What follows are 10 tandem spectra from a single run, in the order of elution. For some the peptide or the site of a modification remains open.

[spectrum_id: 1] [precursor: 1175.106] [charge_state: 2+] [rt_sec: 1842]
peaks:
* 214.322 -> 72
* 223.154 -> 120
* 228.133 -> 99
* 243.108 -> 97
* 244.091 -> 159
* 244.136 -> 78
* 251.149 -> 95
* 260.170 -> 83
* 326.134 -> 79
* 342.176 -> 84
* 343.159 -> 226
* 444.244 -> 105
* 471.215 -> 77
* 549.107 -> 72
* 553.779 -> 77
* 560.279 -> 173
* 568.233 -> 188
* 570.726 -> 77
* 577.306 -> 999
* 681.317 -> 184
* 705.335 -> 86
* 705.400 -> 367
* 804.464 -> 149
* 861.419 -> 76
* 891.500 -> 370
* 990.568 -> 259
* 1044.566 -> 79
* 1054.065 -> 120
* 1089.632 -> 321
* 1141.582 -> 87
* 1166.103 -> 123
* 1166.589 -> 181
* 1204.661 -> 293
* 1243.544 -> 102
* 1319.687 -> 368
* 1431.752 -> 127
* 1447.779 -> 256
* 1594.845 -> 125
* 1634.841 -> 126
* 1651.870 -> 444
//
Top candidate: QDVQNLGFKDDVVSVKPGYGR(me2) - 0.85 or something unlisted - 0.15
Fragment assignments: {"228.133": "int. VQ", "243.108": "int. QN", "244.091": "b2", "260.170": "y2", "326.134": "b3-NH3", "342.176": "int. VQN", "343.159": "b3", "471.215": "b4", "560.279": "y5-NH3", "568.233": "b5-NH3", "577.306": "y5", "681.317": "b6-NH3", "705.400": "y6", "804.464": "y7", "891.500": "y8", "990.568": "y9", "1044.566": "y19-H2O(2+)", "1089.632": "y10", "1166.103": "parent-H2O(2+)", "1166.589": "parent-NH3(2+)", "1204.661": "y11", "1243.544": "b11-NH3", "1319.687": "y12", "1447.779": "y13", "1594.845": "y14", "1634.841": "y15-NH3", "1651.870": "y15"}

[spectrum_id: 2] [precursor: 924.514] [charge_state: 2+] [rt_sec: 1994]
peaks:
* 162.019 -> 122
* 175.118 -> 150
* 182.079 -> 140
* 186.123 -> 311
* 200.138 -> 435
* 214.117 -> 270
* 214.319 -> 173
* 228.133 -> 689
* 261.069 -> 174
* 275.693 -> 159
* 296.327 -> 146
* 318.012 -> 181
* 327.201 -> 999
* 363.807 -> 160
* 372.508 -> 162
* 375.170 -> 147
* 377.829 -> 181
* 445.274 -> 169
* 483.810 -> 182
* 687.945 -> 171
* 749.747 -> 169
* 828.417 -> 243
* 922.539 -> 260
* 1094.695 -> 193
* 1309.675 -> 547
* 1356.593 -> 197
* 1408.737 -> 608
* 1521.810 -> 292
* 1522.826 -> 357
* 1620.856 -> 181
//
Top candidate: none found

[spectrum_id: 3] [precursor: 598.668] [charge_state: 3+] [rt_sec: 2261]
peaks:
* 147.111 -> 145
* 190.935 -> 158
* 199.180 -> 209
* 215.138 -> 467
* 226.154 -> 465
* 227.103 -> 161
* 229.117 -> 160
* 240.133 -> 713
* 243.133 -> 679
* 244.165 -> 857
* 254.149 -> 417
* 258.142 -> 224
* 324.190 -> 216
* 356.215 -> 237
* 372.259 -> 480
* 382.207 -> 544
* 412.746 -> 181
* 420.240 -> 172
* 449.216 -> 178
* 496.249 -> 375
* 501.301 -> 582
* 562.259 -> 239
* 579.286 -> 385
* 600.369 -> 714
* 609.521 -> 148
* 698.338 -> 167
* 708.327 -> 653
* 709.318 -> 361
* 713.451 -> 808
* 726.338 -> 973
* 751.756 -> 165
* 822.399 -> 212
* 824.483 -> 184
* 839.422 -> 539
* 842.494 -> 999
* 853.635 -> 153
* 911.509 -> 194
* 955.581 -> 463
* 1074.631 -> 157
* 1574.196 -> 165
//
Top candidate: (+26)-LNQNTEIIELVEKPK - 0.90
Fragment assignments: {"147.111": "y1", "215.138": "int. EI-CO", "226.154": "a2", "229.117": "int. VE", "240.133": "int. EK-H2O", "243.133": "int. EI", "244.165": "y2", "254.149": "b2", "258.142": "int. EK", "356.215": "int. EII", "372.259": "y3", "382.207": "b3", "412.746": "y7-H2O(2+)", "496.249": "b4", "501.301": "y4", "579.286": "b5-H2O", "600.369": "y5", "708.327": "b6-H2O", "709.318": "b6-NH3", "713.451": "y6", "726.338": "b6", "822.399": "b7-NH3", "824.483": "y7-H2O", "839.422": "b7", "842.494": "y7", "955.581": "y8"}

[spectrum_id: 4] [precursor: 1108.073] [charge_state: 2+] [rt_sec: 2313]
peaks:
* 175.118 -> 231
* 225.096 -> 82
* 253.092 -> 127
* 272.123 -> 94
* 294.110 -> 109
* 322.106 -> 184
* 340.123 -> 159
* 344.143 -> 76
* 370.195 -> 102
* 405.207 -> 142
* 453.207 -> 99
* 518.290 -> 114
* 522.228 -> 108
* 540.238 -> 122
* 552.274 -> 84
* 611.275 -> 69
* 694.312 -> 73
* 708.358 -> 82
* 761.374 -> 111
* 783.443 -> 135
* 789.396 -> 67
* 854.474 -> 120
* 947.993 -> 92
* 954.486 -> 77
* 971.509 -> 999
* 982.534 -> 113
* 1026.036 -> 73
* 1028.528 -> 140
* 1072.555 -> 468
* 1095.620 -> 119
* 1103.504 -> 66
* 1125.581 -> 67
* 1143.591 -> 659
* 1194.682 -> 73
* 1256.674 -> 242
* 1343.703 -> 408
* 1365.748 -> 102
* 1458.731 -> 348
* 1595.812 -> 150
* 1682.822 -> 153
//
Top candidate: no peptide assigned

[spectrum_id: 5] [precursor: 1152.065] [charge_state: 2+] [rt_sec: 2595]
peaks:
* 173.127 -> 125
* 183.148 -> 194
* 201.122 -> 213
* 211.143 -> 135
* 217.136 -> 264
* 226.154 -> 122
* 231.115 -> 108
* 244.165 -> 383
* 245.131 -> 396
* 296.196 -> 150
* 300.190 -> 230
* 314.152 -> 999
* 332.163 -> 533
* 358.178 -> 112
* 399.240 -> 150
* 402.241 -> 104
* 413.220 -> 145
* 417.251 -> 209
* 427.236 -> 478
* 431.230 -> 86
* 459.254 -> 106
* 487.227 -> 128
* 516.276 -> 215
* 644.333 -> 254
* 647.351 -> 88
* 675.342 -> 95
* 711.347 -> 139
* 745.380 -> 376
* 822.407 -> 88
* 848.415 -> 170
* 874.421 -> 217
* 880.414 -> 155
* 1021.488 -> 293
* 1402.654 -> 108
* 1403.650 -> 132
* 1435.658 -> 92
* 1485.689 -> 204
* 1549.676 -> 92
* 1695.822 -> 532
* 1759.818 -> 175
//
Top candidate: MLSIVPLM(ox)N(-nh3)GGGLFETGAGGSAPK - 0.70 or something unlisted - 0.30
Fragment assignments: {"173.127": "int. LS-CO", "183.148": "int. PL-CO", "201.122": "int. LS", "211.143": "int. PL", "217.136": "a2", "226.154": "y2-H2O", "244.165": "y2", "245.131": "b2", "300.190": "int. SIV", "314.152": "b3-H2O", "332.163": "b3", "358.178": "int. PLM(ox)", "427.236": "b4-H2O", "459.254": "y5", "516.276": "y6", "644.333": "y8", "745.380": "y9", "848.415": "y19-CH4SO(2+)", "874.421": "y10", "880.414": "y19(2+)", "1021.488": "y11", "1402.654": "y16", "1403.650": "y16 isotope", "1485.689": "y17-CH4SO", "1549.676": "y17", "1695.822": "y19-CH4SO", "1759.818": "y19"}

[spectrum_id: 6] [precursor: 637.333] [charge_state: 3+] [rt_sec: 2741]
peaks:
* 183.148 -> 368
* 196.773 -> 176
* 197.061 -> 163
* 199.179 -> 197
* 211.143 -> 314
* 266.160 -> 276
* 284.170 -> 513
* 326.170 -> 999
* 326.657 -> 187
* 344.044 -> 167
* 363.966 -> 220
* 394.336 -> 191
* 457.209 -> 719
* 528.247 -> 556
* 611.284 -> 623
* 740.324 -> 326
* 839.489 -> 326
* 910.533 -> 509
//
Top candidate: (+26)-LADMATEIEASELLLHK - 0.40 or something unlisted - 0.60
Fragment assignments: {"183.148": "a2", "211.143": "b2", "266.160": "y2-H2O", "284.170": "y2", "326.170": "b3", "457.209": "b4", "528.247": "b5", "611.284": "b6-H2O", "740.324": "b7-H2O", "839.489": "y7", "910.533": "y8"}

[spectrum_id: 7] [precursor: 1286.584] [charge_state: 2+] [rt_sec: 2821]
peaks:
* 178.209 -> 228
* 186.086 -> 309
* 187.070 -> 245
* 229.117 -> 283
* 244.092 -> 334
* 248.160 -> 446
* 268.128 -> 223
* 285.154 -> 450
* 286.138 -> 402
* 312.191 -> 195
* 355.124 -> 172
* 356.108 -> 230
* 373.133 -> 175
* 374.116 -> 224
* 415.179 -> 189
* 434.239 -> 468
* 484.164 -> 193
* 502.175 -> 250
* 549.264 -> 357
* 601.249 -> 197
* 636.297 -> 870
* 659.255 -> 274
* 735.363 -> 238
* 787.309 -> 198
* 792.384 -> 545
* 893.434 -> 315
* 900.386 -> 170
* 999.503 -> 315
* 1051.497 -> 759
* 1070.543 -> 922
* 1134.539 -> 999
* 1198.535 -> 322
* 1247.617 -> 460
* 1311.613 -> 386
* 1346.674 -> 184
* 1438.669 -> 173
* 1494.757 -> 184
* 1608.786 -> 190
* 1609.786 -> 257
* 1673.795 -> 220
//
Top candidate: N(deam)AVEEDQIDFVIM(ox)GTTGVSDWTK - 0.95
Fragment assignments: {"187.070": "b2", "229.117": "int. VE", "244.092": "int. DQ", "248.160": "y2", "268.128": "b3-H2O", "286.138": "b3", "355.124": "int. EDQ-H2O", "356.108": "int. EED-H2O", "373.133": "int. EDQ", "374.116": "int. EED", "415.179": "b4", "434.239": "y3", "502.175": "int. EEDQ", "549.264": "y4", "636.297": "y5", "659.255": "b6", "735.363": "y6", "787.309": "b7", "792.384": "y7", "893.434": "y8", "900.386": "b8", "1051.497": "y10", "1134.539": "y11-CH4SO", "1198.535": "y11", "1247.617": "y12-CH4SO", "1311.613": "y12", "1608.786": "y15-CH4SO", "1609.786": "y15-CH4SO isotope"}

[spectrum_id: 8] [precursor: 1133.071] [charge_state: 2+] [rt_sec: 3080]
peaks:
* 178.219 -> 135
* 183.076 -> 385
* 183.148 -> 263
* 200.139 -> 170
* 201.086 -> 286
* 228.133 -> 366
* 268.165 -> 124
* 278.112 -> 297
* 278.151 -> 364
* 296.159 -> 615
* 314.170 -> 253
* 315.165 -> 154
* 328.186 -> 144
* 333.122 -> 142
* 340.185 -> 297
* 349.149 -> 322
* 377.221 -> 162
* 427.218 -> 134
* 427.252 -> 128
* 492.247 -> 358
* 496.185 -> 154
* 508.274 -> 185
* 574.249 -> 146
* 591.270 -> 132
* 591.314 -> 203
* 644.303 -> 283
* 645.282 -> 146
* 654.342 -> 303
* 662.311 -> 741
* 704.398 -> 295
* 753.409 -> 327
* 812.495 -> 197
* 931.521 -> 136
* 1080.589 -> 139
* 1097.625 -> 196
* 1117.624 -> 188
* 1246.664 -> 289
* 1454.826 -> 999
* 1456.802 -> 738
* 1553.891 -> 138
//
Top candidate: (ac)-ASIYNAM(ox)PIESVQVLVDVMK - 0.75 or something unlisted - 0.25
Fragment assignments: {"183.076": "b2-H2O", "200.139": "int. VQ-CO", "201.086": "b2", "228.133": "int. VQ", "278.112": "int. YN", "278.151": "y2", "296.159": "b3-H2O", "314.170": "b3", "315.165": "int. SVQ", "328.186": "int. LVD", "333.122": "int. NAM(ox)", "340.185": "int. PIE", "349.149": "int. YNA", "377.221": "y3", "427.218": "int. PIES", "427.252": "int. VLVD", "492.247": "y4", "496.185": "int. YNAM(ox)", "574.249": "b5-NH3", "591.270": "b5", "591.314": "y5", "644.303": "b6-H2O", "645.282": "b6-NH3", "654.342": "int. PIESVQ", "662.311": "b6", "704.398": "y6", "931.521": "y8", "1117.624": "y10", "1246.664": "y11", "1456.802": "y13"}

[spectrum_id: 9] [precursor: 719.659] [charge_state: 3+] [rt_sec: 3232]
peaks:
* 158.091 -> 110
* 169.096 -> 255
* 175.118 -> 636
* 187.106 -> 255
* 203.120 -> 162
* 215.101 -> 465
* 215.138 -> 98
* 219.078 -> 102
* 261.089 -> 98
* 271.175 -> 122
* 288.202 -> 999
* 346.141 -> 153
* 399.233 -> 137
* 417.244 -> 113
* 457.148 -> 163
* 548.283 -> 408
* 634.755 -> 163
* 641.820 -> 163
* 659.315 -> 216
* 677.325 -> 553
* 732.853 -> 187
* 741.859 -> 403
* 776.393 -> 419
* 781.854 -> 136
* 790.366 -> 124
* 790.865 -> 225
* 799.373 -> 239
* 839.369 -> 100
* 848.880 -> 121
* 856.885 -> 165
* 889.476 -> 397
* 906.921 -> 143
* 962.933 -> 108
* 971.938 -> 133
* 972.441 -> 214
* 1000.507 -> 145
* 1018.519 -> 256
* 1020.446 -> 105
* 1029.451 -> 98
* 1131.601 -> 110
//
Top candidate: unknown

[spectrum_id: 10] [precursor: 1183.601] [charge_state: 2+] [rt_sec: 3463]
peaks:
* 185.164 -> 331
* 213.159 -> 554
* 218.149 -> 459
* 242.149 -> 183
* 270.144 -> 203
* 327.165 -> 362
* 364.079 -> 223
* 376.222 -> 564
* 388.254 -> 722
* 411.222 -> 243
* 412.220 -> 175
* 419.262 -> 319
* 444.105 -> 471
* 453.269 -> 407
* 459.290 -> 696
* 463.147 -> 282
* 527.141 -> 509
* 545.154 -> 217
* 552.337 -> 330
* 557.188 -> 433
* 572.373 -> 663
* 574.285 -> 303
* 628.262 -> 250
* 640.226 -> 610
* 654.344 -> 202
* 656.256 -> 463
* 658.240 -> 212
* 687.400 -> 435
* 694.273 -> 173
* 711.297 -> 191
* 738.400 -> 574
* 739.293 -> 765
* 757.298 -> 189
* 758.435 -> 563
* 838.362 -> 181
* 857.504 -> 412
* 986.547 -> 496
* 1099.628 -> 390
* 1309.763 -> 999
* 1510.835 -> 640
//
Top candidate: VLYC(triox)ETVSNPLLEVADIAGLAK - 0.85 or something unlisted - 0.15
Fragment assignments: {"185.164": "a2", "213.159": "b2", "218.149": "y2", "242.149": "int. IAG", "376.222": "b3", "388.254": "y4", "412.220": "int. SNPL", "444.105": "int. YC(triox)E", "453.269": "int. PLLE", "459.290": "y5", "545.154": "int. YC(triox)ET", "552.337": "int. PLLEV", "557.188": "int. LYC(triox)E", "572.373": "y6", "628.262": "a5", "656.256": "b5", "687.400": "y7", "739.293": "b6-H2O", "757.298": "b6", "758.435": "y8", "838.362": "b7-H2O", "857.504": "y9", "986.547": "y10", "1099.628": "y11", "1309.763": "y13", "1510.835": "y15"}

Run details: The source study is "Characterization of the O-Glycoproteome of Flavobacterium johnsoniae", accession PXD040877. Taxon: Flavobacterium johnsoniae UW101. Proteins were digested with trypsin. Which instrument? Orbitrap Fusion Lumos.